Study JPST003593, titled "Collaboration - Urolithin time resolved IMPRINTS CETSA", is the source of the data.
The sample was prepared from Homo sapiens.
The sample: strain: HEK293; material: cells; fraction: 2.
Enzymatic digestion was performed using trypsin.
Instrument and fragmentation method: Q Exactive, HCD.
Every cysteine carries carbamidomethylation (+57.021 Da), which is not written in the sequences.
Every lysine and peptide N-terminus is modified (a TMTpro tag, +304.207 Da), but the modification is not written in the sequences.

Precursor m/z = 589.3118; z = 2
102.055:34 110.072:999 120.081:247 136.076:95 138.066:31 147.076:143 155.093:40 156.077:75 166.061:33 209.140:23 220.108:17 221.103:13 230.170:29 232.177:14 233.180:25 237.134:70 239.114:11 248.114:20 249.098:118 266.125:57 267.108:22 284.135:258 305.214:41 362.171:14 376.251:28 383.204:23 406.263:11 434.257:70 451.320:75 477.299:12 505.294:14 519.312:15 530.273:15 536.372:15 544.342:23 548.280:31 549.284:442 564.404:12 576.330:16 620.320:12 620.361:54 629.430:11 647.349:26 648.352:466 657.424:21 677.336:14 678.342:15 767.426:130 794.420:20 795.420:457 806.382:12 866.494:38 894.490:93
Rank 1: EDVFVHQ, 98%
Monoisotopic mass: 1176.6100 Da | Bond coverage: 6 of 6 | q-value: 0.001 | Residues whose order the peaks leave open: none
Annotation:
imm(H) 110.072
b(3) 648.352
b(4) 795.420
b(2) 549.284
y(2) 284.135
imm(F) 120.081
y(1) 147.076
a(4) 767.426
b(5) 894.490
b(1) 434.257
int VH 237.134
y(2)-H2O 266.125
a(3) 620.361
intact tag 305.214
a(5) 866.494
imm(E) 102.055
y(3) 383.204
int VH-CO 209.140
y(2)-NH3 267.108
y(4) 530.273
int DVF 362.171
a(1) 406.263